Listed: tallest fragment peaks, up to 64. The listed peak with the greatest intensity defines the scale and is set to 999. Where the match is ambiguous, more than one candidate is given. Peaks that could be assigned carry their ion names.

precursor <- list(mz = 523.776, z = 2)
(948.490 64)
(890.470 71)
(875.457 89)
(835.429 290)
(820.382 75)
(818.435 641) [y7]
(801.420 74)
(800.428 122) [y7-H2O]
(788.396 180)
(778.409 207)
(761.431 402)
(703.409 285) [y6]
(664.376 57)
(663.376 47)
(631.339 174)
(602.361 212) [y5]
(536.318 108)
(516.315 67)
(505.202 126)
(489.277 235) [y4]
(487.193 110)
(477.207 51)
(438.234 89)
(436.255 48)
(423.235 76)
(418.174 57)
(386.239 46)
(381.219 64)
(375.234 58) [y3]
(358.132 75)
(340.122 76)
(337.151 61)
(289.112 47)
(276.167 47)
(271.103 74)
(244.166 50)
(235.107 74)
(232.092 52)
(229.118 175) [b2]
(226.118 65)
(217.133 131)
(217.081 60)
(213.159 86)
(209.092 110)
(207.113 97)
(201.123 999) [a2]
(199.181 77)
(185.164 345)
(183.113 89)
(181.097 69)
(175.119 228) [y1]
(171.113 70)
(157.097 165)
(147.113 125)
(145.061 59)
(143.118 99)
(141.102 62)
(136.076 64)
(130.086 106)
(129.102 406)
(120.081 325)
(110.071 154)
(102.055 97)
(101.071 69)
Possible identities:
#1 DLDTLNSIR, probability 99%
Formula: C43H75N13O17
Calculated monoisotopic mass: 1045.5404 Da
Matched intensity: 33%
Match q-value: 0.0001
Organism: Vibrio cholerae
Neutral mass: 1045.537 Da

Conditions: Sample source (organism): Vibrio cholerae O1 biovar El Tor str. N16961. Digested with trypsin. Recorded with HCD fragmentation (instrument: Q Exactive Plus).